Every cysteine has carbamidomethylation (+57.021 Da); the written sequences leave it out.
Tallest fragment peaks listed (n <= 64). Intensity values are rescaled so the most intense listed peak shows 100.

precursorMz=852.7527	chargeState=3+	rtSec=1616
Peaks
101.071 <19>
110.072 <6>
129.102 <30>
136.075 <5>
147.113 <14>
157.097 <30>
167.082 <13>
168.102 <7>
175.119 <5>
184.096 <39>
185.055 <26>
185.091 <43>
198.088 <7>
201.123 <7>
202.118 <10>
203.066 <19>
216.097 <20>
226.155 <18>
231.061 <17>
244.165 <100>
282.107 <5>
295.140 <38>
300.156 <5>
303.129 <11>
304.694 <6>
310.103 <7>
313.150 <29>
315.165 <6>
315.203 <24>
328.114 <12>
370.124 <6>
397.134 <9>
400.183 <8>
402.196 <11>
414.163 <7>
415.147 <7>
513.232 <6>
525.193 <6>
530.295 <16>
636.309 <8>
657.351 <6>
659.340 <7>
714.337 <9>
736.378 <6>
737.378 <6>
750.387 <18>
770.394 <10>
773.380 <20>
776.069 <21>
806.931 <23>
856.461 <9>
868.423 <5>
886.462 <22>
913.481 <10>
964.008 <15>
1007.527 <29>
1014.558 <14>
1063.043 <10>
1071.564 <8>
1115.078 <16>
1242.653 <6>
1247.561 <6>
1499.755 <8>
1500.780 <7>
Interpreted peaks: 244.17 [y2], 185.09 [int. PS], 295.14 [int. PSQ-H2O], 157.10 [int. PS-CO], 129.10 [y1-H2O], 313.15 [int. PSQ], 1007.53 [y18++], 315.20 [y3], 806.93 [y14++], 886.46 [y8], 776.07 [y21+++], 216.10 [int. SQ], 773.38 [y7], 203.07 [a2], 101.07 [Q immonium], 226.16 [y2-H2O], 750.39 [y13++], 231.06 [b2], 530.30 [y5], 1115.08 [y20++], 964.01 [y17++], 1014.56 [y9], 147.11 [y1], 167.08 [int. PS-H2O], 328.11 [b3], 402.20 [int. STNV], 303.13 [int. SQS], 1063.04 [y19-NH3++], 913.48 [y16++], 856.46 [y15++], 397.13 [b4-H2O], 400.18 [int. PSQS], 1499.76 [y13], 1071.56 [y19++], 659.34 [y6], 415.15 [b4], 198.09 [int. SQ-H2O], 310.10 [b3-H2O], 1242.65 [y10], 657.35 [y11++], 315.17 [int. TNV], 525.19 [b5-H2O], 300.16 [int. AK[Succinyl]]
Candidates:
1) DDPSQSTNVLGEAK[Succinyl]KLNESQAPK 98%
Mods: succinylation on K14
Molecular formula: C106H174N30O43
Error: +0.5 ppm
Bond coverage: 19 of 22
Source protein: Immunoglobulin G-binding protein A (spa, P38507)
Position in protein: 131-153
Organism: Staphylococcus aureus
Precursor neutral mass: 2555.236 Da
Stretches of unproven order: G11-E12, S19-Q20

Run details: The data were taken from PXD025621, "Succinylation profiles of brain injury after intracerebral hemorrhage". Species of origin: Mus musculus. Brain tissue lysed in urea buffer with nicotinamide and trichostatin A, trypsin-digested, succinyllysine peptides enriched with antibody beads, C18 ZipTip desalting; EASY-nLC 1200 reverse-phase gradient, Q Exactive HF(-X) data-dependent HCD, label-free quantification. Experimental condition: strain: C57BL/6; material: brain tissue; treatment: sham (saline injection); time: 3 days after surgery; extract: succinyllysine-enriched peptides. Enzymatic digestion was performed using trypsin. Acquired on Q Exactive HF with HCD.